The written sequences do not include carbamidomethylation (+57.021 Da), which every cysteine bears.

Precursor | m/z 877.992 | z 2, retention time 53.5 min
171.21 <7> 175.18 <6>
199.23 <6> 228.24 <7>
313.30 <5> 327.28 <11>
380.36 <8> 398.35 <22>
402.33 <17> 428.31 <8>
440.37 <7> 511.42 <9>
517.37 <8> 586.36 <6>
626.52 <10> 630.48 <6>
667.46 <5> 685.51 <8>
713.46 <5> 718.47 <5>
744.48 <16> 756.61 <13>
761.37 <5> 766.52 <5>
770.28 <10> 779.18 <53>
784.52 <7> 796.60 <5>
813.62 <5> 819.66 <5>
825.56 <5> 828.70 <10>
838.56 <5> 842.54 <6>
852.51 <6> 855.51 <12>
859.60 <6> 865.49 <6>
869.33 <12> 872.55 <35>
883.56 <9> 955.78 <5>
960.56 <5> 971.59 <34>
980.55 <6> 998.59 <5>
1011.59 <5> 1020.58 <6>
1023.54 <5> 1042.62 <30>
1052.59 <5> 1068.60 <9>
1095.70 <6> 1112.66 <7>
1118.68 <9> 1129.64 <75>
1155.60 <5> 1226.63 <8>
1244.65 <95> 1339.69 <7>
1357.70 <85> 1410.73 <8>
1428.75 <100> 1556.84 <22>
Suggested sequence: VVKALDSAVQNLDNIR [firm]
Molecular formula: C75H131N23O25; Monoisotopic mass: 1753.9686 Da; Bond coverage: 14 of 15; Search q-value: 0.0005; Neutral mass: 1753.969 Da
Peak identities:
| m/z | ion |
|---|---|
| 171.21 | a_2 |
| 175.18 | y_1 |
| 199.23 | b_2 |
| 327.28 | b_3 |
| 380.36 | b_4-H2O |
| 398.35 | b_4 |
| 402.33 | y_3 |
| 511.42 | b_5 |
| 517.37 | y_4 |
| 626.52 | b_6 |
| 630.48 | y_5 |
| 685.51 | a_7 |
| 713.46 | b_7 |
| 744.48 | y_6 |
| 756.61 | a_8 |
| 766.52 | b_8-H2O |
| 779.18 | y_14^2+ |
| 784.52 | b_8 |
| 828.70 | y_15^2+ |
| 855.51 | y_7-NH3 |
| 865.49 | b_9-H2O |
| 869.33 | p-H2O^2+ |
| 872.55 | y_7 |
| 883.56 | b_9 |
| 971.59 | y_8 |
| 1011.59 | b_10 |
| 1042.62 | y_9 |
| 1112.66 | y_10-NH3 |
| 1129.64 | y_10 |
| 1226.63 | y_11-H2O |
| 1244.65 | y_11 |
| 1339.69 | y_12-H2O |
| 1357.70 | y_12 |
| 1410.73 | y_13-H2O |
| 1428.75 | y_13 |
| 1556.84 | y_14 |

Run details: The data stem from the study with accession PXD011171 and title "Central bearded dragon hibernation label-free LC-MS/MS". The sample originates from Pogona vitticeps. Digestion enzyme: trypsin. Source instrument: Orbitrap Fusion Lumos. Fragment m/z values are accurate only to about 0.5.